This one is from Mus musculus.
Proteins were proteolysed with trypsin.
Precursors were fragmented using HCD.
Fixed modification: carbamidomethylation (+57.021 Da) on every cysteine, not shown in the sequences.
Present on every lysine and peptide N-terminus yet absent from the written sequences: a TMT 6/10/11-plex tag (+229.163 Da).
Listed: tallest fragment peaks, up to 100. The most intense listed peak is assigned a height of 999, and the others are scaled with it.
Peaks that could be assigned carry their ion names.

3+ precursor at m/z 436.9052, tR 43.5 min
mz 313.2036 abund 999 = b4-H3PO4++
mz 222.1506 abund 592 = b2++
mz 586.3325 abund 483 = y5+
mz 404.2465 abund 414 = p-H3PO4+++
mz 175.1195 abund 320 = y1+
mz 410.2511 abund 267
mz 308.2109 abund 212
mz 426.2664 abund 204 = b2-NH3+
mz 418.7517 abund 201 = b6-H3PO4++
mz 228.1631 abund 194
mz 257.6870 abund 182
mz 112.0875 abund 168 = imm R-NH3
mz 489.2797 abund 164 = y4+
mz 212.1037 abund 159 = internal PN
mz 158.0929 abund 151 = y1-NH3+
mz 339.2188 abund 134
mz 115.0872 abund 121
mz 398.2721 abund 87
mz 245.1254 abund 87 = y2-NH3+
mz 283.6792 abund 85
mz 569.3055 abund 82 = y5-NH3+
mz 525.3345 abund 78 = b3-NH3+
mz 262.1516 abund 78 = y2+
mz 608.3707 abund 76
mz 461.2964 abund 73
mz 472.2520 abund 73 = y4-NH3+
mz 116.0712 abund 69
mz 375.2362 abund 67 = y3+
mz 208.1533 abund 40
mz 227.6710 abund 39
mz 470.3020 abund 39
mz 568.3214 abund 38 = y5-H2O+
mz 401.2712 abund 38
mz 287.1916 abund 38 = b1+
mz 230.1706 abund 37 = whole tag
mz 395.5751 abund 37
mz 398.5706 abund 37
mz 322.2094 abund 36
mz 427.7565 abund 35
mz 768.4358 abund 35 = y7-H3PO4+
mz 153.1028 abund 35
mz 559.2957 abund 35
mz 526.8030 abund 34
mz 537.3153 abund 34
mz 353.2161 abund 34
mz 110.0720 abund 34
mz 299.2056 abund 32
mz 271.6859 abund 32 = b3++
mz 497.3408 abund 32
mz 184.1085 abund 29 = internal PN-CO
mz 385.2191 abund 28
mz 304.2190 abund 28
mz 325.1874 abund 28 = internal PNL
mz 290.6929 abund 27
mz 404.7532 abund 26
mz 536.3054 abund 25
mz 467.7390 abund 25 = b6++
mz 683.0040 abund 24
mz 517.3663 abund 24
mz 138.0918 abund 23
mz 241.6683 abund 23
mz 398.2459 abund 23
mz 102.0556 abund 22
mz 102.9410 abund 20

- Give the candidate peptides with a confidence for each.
    GRVT[Phospho]PNLSR	firm, 99%

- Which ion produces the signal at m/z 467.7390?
  m/z 467.7390 is b6++: the first 6 residues (GRVTPN), charge 2+.

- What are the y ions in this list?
  y1, y2, y3, y4 and y5.

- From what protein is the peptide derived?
  Protein Aster-A (Gramd1a, Q8VEF1), residues 276 to 284.